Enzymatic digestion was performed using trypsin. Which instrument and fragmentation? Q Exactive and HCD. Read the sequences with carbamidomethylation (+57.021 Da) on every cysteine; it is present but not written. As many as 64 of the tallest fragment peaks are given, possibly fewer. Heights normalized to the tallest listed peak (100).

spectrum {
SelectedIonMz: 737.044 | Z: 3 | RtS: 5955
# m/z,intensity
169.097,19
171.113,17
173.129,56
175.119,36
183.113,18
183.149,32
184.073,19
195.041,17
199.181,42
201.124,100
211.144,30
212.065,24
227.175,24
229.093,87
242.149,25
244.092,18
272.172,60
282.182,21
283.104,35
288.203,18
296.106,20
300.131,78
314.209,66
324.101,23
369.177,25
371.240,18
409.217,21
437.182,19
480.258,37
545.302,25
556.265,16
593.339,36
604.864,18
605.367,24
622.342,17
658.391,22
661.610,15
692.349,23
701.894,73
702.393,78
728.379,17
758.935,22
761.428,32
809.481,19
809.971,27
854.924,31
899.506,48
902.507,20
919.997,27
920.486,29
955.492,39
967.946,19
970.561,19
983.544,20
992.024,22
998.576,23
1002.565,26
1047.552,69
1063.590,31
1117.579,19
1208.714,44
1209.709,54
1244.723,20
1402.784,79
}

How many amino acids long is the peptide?
It has 19 residues.

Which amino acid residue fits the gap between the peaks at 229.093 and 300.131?
Taking the difference yields 71.038, in agreement with alanine (A), residue mass 71.037.

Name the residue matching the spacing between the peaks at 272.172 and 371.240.
Observed difference: 99.068. Matching residue: valine (V). Residue mass: 99.068.

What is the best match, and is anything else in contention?
NNAACYLPEISQLLNHVPR, almost certain, 99%

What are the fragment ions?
{"175.119": "y1", "272.172": "y2", "371.240": "y3", "622.342": "y5", "1402.784": "y12", "701.894": "y12++", "955.492": "y16++", "229.093": "b2", "300.131": "b3", "212.065": "b2-NH3", "283.104": "b3-NH3", "702.393": "y12++ isotope"}

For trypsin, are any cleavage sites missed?
No missed sites.

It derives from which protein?
AarF domain-containing protein kinase 1 (Adck1, Q9D0L4), residues 408 to 426.

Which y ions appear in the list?
y1, y2, y3, y5, y12 and y16.